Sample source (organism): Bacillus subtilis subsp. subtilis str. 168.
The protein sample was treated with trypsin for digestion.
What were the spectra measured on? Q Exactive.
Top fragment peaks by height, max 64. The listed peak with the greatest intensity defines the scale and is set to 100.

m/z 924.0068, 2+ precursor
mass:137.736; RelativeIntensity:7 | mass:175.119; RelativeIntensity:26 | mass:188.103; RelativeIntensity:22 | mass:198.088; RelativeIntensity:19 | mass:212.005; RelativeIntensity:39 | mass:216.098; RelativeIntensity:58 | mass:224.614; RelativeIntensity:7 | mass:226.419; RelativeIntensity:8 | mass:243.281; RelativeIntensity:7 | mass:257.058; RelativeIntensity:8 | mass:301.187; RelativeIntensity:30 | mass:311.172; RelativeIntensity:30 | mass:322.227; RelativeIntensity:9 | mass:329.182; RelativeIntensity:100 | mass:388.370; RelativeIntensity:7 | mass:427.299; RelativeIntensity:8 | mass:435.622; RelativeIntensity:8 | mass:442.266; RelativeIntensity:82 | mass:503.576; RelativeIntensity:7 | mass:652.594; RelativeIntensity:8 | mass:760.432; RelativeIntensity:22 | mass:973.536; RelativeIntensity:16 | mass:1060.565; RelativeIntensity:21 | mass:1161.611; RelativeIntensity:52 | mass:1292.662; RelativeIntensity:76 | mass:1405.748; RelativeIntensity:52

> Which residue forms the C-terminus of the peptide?
Arginine, written R.

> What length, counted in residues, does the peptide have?
Number of residues: 17.

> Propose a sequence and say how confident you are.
{"NTILIMTSNVGASELKR": "confident, 99%"}

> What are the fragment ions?
175.119 = y1, 760.432 = y7, 973.536 = y9, 1060.565 = y10, 1161.611 = y11, 1292.662 = y12, 1405.748 = y13, 216.098 = b2, 329.182 = b3, 442.266 = b4, 198.088 = b2-H2O, 311.172 = b3-H2O, 188.103 = a2, 301.187 = a3

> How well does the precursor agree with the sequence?
m/z (calc) = 924.0064; error = +0.4 ppm.

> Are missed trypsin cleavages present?
n = 1; after K16.